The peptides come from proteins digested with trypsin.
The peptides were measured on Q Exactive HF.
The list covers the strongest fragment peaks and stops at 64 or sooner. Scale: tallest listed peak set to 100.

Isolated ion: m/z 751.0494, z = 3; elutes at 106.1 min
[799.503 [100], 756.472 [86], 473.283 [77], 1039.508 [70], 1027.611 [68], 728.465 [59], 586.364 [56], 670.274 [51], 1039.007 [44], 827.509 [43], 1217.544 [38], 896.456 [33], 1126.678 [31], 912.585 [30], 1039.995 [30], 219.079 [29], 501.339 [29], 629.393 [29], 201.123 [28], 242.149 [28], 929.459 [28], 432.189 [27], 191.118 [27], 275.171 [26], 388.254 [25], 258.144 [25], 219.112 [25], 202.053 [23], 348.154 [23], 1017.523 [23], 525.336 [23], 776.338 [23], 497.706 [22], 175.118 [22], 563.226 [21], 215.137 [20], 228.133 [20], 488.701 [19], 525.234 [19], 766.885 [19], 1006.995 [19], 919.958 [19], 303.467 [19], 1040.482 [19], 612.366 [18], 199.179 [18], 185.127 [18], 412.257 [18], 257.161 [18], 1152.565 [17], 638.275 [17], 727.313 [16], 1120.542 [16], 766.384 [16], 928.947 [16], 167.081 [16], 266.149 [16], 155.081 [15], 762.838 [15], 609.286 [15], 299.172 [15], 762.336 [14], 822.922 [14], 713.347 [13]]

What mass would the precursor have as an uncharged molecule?
2250.126 Da, which is the difference m/z − 1.00728 multiplied by 3.

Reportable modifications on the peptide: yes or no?
Yes, as follows: oxidation on M2.

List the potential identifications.
AM[+15.9949]KEYHSMMVDIAVQLIQK [0.98]

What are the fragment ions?
b2-CH4SO: 155.08
b2: 219.08
y2-H2O: 257.16
y2-NH3: 258.14
y2: 275.17
AVQ internal: 299.17
y3: 388.25
IAVQ internal: 412.26
b7^2: 432.19
b8-H2O^2: 488.70
b8^2: 497.71
y4: 501.34
b9^2: 563.23
y5-NH3: 612.37
y5: 629.39
b11^2: 670.27
y6: 728.47
b13^2: 762.34
b13^2 iso1: 762.84
b6: 776.34
y7: 799.50
y8: 912.59
y9: 1027.61
y10: 1126.68

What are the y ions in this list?
y2, y3, y4, y5, y6, y7, y8, y9 and y10.

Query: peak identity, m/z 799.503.
You are looking at y7 at m/z 799.503, which corresponds to the last 7 residues (AVQLIQK), charge 1+.

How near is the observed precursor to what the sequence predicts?
m/z (calc) = 751.0476; error = +2.4 ppm.